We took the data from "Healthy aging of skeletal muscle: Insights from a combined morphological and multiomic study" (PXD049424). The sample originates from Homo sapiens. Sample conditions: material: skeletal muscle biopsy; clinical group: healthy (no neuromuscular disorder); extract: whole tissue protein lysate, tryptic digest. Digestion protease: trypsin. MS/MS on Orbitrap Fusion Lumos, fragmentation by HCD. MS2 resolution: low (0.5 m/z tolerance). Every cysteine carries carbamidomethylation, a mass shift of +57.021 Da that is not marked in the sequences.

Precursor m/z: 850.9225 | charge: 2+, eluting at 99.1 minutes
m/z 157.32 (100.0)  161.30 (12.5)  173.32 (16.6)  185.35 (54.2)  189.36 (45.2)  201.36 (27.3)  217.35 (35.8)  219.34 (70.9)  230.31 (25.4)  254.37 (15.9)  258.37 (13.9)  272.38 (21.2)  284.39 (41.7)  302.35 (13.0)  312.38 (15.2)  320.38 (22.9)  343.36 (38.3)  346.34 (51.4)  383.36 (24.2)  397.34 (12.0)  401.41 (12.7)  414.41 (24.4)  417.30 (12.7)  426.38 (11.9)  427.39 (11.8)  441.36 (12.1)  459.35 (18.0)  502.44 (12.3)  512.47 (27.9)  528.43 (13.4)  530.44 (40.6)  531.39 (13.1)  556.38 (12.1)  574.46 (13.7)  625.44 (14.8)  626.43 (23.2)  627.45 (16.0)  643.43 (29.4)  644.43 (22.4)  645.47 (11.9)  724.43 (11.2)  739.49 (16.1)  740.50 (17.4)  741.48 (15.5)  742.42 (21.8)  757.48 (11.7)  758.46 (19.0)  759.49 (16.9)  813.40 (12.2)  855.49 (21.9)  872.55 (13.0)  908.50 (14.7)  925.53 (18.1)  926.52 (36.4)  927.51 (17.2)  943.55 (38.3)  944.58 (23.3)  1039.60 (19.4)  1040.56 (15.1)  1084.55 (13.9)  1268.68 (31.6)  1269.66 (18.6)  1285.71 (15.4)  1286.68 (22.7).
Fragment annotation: -
Interpretation: unidentified